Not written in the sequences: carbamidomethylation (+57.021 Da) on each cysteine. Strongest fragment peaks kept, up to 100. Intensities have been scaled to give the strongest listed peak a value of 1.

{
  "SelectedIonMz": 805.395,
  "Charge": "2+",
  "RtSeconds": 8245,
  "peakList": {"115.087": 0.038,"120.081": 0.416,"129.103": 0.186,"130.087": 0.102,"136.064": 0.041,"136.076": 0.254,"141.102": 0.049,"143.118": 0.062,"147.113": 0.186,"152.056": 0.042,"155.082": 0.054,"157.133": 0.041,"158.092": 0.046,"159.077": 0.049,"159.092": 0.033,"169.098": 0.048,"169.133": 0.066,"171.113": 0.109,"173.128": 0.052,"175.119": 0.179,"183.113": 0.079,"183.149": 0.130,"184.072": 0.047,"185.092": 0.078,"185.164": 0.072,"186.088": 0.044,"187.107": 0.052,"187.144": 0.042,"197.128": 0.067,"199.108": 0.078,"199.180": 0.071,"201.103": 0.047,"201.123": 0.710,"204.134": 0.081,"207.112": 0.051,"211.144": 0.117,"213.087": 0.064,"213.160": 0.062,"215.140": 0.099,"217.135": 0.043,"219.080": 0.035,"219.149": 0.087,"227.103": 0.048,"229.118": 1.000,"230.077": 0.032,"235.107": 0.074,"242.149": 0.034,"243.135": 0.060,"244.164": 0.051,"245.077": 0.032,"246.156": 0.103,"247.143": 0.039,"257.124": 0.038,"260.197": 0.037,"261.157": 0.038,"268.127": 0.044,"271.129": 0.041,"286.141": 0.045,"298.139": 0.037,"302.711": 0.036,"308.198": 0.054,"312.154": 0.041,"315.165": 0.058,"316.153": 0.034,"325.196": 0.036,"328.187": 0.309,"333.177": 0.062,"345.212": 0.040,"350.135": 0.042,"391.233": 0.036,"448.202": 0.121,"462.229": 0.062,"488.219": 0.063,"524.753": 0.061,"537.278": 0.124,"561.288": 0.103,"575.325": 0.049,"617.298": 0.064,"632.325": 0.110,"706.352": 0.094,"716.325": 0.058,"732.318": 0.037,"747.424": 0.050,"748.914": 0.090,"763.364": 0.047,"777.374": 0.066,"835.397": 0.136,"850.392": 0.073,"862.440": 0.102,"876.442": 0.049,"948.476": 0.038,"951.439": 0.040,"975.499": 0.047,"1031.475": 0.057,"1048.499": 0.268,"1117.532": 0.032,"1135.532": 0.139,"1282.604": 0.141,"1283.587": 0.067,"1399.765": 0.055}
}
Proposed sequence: DLVFSPTSMAIDEGK
Assignment confidence: 99%
Alternatives: nothing close
Modified residues: none
Chemical formula: C70H112N16O25S
Bond coverage: 13 of 14
Protein match: Low-density lipoprotein receptor-related protein (lrp-1, Q04833)
Residues: 4372-4386
Taxon: Caenorhabditis elegans
Ions assigned: 147.113 is y1, 204.134 is y2, 333.177 is y3, 448.202 is y4, 561.288 is y5, 632.325 is y6, 763.364 is y7, 850.392 is y8, 951.439 is y9, 1048.499 is y10, 524.753 is y10(2+), 1135.532 is y11, 1282.604 is y12, 229.118 is b2, 328.187 is b3, 129.103 is y1-18, 130.087 is y1-17, 187.107 is y2-17, 315.165 is y3-18, 316.153 is y3-17, 201.123 is a2, 171.113 is internal-PT-28, 185.092 is internal-SP, 185.164 is internal-LV-28, 199.108 is internal-PT, 207.112 is internal-FS-28, 213.160 is internal-LV, 219.080 is internal-SM, 219.149 is internal-VF-28, 235.107 is internal-FS, 245.077 is internal-DE, 247.143 is internal-VF, 268.127 is internal-SPT-18, 286.141 is internal-SPT, 488.219 is internal-PTSMA, 120.081 is immonium F

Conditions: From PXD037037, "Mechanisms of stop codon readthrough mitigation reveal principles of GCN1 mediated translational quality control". The study covers Caenorhabditis elegans and Homo sapiens. Digest: trypsin. Setup: Q Exactive HF, HCD.